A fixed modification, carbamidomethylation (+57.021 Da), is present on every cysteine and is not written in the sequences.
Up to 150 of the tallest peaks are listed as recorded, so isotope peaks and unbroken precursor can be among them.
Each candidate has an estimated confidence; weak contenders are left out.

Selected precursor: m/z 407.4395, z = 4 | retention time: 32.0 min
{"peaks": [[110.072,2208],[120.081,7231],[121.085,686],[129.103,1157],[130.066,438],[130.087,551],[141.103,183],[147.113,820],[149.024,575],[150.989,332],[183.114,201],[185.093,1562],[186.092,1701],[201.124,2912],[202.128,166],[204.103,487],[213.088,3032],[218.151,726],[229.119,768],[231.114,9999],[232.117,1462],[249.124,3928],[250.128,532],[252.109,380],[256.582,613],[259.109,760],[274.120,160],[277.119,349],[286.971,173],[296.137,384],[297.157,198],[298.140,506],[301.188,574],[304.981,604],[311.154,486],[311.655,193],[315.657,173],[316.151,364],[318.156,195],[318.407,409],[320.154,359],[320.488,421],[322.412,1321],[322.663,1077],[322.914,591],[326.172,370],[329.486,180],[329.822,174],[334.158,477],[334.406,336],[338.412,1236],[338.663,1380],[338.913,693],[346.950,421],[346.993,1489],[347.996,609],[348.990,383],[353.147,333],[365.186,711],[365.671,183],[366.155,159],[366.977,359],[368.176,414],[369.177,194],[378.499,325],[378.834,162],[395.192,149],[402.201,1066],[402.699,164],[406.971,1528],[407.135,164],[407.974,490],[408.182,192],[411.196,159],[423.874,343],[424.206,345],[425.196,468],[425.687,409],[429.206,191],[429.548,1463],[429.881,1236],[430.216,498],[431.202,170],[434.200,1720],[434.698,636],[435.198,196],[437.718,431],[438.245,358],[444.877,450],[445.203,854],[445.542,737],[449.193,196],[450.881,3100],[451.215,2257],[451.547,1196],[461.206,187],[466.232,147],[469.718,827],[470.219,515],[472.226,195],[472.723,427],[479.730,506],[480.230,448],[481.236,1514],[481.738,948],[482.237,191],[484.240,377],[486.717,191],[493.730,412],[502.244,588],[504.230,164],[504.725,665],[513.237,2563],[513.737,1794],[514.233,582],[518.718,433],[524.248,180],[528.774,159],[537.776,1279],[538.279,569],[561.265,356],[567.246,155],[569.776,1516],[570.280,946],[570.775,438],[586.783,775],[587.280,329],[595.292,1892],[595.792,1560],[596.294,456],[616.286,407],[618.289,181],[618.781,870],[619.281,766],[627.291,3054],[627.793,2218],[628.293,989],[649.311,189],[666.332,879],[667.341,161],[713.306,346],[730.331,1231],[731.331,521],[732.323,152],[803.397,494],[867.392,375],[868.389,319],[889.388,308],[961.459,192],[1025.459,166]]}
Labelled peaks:
147.113	y1 +K
218.151	y2 +A
365.186	y3 +M(ox)
502.244	y4 +H
616.286	y5 +N
730.331	y6 +N
365.671	y6++
867.392	y7 +H
434.200	y7++
469.718	y8++ +A
1025.459	y9 +S
513.237	y9++
569.776	y10++ +L
627.291	y11++ +D
450.881	y12+++ +P
338.412	y12++++
277.119	b2 +EF
129.103	y1-H2O
130.087	y1-NH3
201.124	y2-NH3
301.188	y3-CH4SO
438.245	y4-CH4SO
666.332	y6-CH4SO
713.306	y6-NH3
803.397	y7-CH4SO
402.201	y7-CH4SO++
425.687	y7-NH3++
437.718	y8-CH4SO++
461.206	y8-NH3++
961.459	y9-CH4SO
481.236	y9-CH4SO++
504.230	y9-H2O++
504.725	y9-NH3++
537.776	y10-CH4SO++
561.265	y10-NH3++
595.292	y11-CH4SO++
618.289	y11-H2O++
618.781	y11-NH3++
259.109	b2-H2O
249.124	a2
185.093	internal PD-CO
213.088	internal PD
229.119	internal DL
252.109	internal HN
296.137	internal SAH
298.140	internal DLS-H2O
316.151	internal DLS
326.172	internal PDL
366.155	internal HNN
484.240	internal PDLSA
110.072	imm H
120.081	imm F
121.085	imm F M+1
202.128	y2-NH3 M+1
250.128	a2 M+1
338.663	y12++++ M+1
338.913	y12++++ M+2
402.699	y7-CH4SO++ M+1
434.698	y7++ M+1
435.198	y7++ M+2
451.215	y12+++ M+1
451.547	y12+++ M+2
470.219	y8++ M+1
481.738	y9-CH4SO++ M+1
482.237	y9-CH4SO++ M+2
513.737	y9++ M+1
538.279	y10-CH4SO++ M+1
570.280	y10++ M+1
595.792	y11-CH4SO++ M+1
596.294	y11-CH4SO++ M+2
619.281	y11-NH3++ M+1
627.793	y11++ M+1
628.293	y11++ M+2
667.341	y6-CH4SO M+1
731.331	y6 M+1
868.389	y7 M+1
ID: EFPDLSAHNNHM(ox)AK [0.99]
Mods: oxidation on M12
Elemental formula: C69H103N21O23S
Calculated mass: 1625.7256 Da
Error: +2.0 ppm
Taxon: Homo sapiens

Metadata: The origin of the sample is Homo sapiens. Acquired with HCD fragmentation.